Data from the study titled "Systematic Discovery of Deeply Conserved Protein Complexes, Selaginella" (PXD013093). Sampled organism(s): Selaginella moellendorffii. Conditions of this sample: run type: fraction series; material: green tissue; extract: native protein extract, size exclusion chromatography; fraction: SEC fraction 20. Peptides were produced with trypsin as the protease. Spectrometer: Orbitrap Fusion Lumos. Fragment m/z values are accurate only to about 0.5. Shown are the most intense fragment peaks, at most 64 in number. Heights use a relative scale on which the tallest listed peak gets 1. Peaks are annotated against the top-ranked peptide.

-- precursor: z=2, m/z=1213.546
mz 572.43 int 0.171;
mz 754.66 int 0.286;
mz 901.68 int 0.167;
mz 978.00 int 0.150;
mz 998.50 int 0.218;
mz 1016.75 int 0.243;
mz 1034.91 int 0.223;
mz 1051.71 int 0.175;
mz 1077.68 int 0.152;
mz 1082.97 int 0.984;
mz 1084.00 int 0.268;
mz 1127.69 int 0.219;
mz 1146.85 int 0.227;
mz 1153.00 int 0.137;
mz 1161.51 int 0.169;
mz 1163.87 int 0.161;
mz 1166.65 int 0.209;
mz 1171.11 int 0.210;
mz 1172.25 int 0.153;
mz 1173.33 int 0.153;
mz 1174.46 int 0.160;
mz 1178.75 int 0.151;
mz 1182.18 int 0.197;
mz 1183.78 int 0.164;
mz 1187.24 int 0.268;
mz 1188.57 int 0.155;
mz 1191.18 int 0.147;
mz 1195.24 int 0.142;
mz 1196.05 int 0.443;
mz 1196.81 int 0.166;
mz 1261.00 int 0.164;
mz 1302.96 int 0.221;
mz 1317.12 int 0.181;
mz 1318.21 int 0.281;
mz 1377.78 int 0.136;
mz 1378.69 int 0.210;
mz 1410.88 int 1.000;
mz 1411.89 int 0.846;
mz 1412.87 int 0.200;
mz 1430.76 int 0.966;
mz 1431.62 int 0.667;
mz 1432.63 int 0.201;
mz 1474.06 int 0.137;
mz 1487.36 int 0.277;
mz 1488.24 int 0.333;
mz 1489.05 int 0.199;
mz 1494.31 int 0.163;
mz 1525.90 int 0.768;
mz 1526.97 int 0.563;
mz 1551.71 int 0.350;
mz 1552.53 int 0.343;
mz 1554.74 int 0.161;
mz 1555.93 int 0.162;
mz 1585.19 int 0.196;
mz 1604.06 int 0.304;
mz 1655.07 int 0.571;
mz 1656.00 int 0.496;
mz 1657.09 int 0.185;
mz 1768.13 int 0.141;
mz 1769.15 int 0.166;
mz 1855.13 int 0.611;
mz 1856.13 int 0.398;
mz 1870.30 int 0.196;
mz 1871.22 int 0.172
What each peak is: [(1051.71, "y8"), (1166.65, "y9"), (1410.88, "y11"), (1525.90, "y12"), (1655.07, "y13"), (1768.13, "y14"), (1855.13, "y15"), (1082.97, "y18^2+"), (572.43, "b5"), (901.68, "b8"), (1016.75, "b9"), (1261.00, "b11"), (754.66, "b7-H2O"), (1411.89, "y11 isotope"), (1526.97, "y12 isotope"), (1656.00, "y13 isotope"), (1769.15, "y14 isotope"), (1856.13, "y15 isotope")]
Sequence: DFPIVSIEDPFDQDDWSSWK - very likely, 90%
Chemical formula: C112H152N24O37
Backbone bonds with an ion: 8 of 19
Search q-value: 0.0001
Observed mass: 2425.077 Da
Residues the ladder does not order: D1-F2, P3-V5, P10-F11, Q13-K20